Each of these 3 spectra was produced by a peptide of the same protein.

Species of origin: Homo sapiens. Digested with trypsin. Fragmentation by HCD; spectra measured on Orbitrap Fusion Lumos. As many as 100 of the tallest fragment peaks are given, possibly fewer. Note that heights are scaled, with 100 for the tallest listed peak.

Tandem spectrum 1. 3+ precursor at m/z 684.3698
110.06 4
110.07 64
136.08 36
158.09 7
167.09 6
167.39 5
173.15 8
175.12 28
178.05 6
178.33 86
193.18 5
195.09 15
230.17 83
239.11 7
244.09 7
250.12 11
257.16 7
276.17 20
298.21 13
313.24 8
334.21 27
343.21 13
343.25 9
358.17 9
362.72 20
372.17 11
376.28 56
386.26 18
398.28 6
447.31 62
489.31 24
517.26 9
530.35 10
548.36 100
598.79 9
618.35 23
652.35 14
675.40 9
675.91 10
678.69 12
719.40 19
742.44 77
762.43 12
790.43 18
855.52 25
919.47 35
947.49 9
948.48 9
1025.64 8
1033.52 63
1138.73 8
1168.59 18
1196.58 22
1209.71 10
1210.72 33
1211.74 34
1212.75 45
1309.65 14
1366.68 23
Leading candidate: MK(tmt)ETAENYLGHTAK(tmt)
Conf.: 0.99
Identified fragments: immonium H 110.07; immonium Y 136.08; int(GH-CO) 167.09; int(GH) 195.09; cleaved tag 230.17; int(HT) 239.11; int(EN) 244.09; y4-H2O^2 334.21; y4^2 343.21; y5-H2O^2 362.72; y1 376.28; y2 447.31; b2 489.31; b7^2 517.26; y3-H2O 530.35; y3 548.36; b8^2 598.79; b3 618.35; prec-NH3^3 678.69; b4 719.40; y5 742.44; a5 762.43; b5 790.43; y6 855.52; b6 919.47; b7 1033.52; b8 1196.58; b10 1366.68

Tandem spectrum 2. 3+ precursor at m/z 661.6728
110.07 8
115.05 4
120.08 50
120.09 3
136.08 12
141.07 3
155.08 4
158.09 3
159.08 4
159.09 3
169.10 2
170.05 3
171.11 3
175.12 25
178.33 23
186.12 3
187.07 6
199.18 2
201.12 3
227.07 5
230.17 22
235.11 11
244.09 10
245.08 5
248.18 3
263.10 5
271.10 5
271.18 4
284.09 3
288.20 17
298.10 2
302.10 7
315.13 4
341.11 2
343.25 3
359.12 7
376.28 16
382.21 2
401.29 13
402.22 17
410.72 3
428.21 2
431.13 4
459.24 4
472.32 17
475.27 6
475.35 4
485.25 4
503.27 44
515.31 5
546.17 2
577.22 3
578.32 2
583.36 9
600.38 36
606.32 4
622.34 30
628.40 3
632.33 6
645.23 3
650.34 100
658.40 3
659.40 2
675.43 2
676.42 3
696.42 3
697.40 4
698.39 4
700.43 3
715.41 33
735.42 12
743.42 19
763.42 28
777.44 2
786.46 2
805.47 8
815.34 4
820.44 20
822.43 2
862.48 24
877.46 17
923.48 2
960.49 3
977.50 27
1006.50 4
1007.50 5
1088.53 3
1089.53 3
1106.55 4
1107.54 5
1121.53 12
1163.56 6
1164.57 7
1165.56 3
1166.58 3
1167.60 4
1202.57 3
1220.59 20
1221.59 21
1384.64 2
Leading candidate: (tmt)-GDTFLGGEDFDQALLR
Conf.: 0.99
Identified fragments: int(GG) 115.05; immonium F 120.08; y1-NH3 158.09; int(GE-CO) 159.08; int(LG) 171.11; y1 175.12; int(GE) 187.07; int(ED-H2O) 227.07; cleaved tag 230.17; int(DF-CO) 235.11; int(DQ) 244.09; int(ED) 245.08; int(DF) 263.10; y2-NH3 271.18; int(GED-H2O) 284.09; y2 288.20; int(GED) 302.10; int(DQA) 315.13; int(GGED) 359.12; y3 401.29; b2 402.22; int(DQAL) 428.21; y4 472.32; a3 475.27; b3-H2O 485.25; b3 503.27; y5-NH3 583.36; y5 600.38; a4 622.34; b4-H2O 632.33; b4 650.34; y6-H2O 697.40; y6-NH3 698.39; y6 715.41; a5 735.42; b5 763.42; b6 820.44; y7 862.48; b7 877.46; y8 977.50; b8 1006.50; b8 isotope 1007.50; y9-H2O 1088.53; y9-NH3 1089.53; y9 1106.55; y9 isotope 1107.54; b9 1121.53; y10 1163.56; y10 isotope 1164.57; y11-H2O 1202.57; y11 1220.59; y11 isotope 1221.59

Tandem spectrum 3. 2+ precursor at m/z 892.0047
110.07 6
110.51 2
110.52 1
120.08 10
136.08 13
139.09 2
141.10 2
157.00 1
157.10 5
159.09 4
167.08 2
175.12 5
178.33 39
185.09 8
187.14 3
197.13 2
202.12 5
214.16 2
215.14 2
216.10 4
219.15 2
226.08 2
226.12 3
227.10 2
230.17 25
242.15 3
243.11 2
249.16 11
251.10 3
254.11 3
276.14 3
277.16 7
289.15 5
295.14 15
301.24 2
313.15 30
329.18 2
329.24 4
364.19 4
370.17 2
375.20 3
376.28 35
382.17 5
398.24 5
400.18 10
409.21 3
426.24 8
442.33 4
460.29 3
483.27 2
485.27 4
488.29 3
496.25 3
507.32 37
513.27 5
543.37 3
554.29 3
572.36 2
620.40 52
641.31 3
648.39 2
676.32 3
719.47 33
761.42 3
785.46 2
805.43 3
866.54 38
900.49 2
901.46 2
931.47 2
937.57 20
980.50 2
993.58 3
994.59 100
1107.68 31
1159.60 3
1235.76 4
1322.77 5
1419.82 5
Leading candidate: LYSPSQIGAFVLMK(tmt)
Conf.: 0.99
Identified fragments: immonium F 120.08; immonium Y 136.08; int(SP-CO) 157.10; int(SP-H2O) 167.08; int(SP) 185.09; int(QI-CO) 214.16; int(SQ) 216.10; cleaved tag 230.17; int(QI) 242.15; a2 249.16; int(YS) 251.10; int(GAF) 276.14; b2 277.16; int(PSQ-H2O) 295.14; int(PSQ) 313.15; int(SQI) 329.18; b3 364.19; int(GAFV) 375.20; y1 376.28; int(SPSQ) 400.18; int(PSQI) 426.24; y2 507.32; y3 620.40; b6 676.32; y4 719.47; y5 866.54; y6 937.57; y7 994.59; y8 1107.68; y10 1322.77; y11 1419.82

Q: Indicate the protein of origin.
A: Stress-70 protein, mitochondrial (HSPA9, P38646).

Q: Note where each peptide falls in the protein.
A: LYSPSQIGAFVLMK (160-173), MKETAENYLGHTAK (174-187), GDTFLGGEDFDQALLR (269-284).

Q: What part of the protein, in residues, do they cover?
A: 44 of 679 amino acid residues (6%).